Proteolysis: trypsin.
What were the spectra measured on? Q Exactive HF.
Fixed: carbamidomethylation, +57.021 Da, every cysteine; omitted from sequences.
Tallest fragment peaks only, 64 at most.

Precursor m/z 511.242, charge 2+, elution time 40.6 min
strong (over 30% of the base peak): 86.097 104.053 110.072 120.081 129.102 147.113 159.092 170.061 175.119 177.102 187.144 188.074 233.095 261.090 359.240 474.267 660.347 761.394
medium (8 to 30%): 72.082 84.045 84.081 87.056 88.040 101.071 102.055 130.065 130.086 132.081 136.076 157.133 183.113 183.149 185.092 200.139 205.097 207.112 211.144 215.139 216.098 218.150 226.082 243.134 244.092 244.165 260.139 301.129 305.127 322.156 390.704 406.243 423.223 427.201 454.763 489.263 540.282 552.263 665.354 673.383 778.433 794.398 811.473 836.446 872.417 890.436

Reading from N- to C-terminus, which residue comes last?
The residue is arginine (R).

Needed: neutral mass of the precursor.
1020.469 Da, found by subtracting 1.00728 from the m/z and multiplying the difference by 2.

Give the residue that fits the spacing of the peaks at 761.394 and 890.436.
It works out to 129.042, which fits glutamate (E) (residue mass 129.043).

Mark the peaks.
84.045 = E-H2O immonium; 86.097 = L/I immonium; 88.040 = D immonium; 102.055 = E immonium; 104.053 = M immonium; 159.092 = W immonium; 175.119 = y1; 233.095 = a2; 261.090 = b2; 359.240 = y3; 474.267 = y4; 660.347 = y5; 761.394 = y6; 890.436 = y7

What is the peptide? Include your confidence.
- METWDAIR (confidence 99%)

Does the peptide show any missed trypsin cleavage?
It has none.